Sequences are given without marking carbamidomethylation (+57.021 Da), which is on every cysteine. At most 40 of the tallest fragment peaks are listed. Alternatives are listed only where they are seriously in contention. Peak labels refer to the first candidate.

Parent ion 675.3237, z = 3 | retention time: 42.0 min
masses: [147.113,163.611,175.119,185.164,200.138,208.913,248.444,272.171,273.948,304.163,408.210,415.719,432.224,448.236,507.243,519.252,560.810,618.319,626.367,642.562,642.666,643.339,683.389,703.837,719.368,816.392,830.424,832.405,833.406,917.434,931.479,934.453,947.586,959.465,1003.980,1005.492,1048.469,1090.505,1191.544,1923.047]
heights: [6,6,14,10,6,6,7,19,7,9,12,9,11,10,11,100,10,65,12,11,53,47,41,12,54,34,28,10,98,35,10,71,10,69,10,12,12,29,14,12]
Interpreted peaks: 175.12 -> y1, 304.16 -> y2, 408.21 -> y7-H2O^2, 415.72 -> b7^2, 432.22 -> y3, 519.25 -> y4, 618.32 -> y5, 626.37 -> b5, 683.39 -> b6, 703.84 -> b12^2, 719.37 -> y6, 816.39 -> y7-NH3, 830.42 -> b7, 833.41 -> y7, 917.43 -> y8-NH3, 934.45 -> y8, 959.47 -> b8, 1048.47 -> y9-NH3, 1090.51 -> b9, 1191.54 -> b10
Match: IRIENGM[+15.9949]EMTNTVSQER
Posterior probability: 99%
Not ruled out: none found
Modified residues: oxidation on M7
Molecular formula: C80H138N26O31S2
Error: +1.5 ppm
Precursor neutral mass: 2022.949 Da

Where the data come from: Taxonomy: Homo sapiens. Experimental condition: strain: U2OS; treatment: hydroxyurea; time: 2 h; extract: His10-SUMO-2 conjugate purification (denaturing). Enzyme: trypsin. Fragmentation was done with HCD.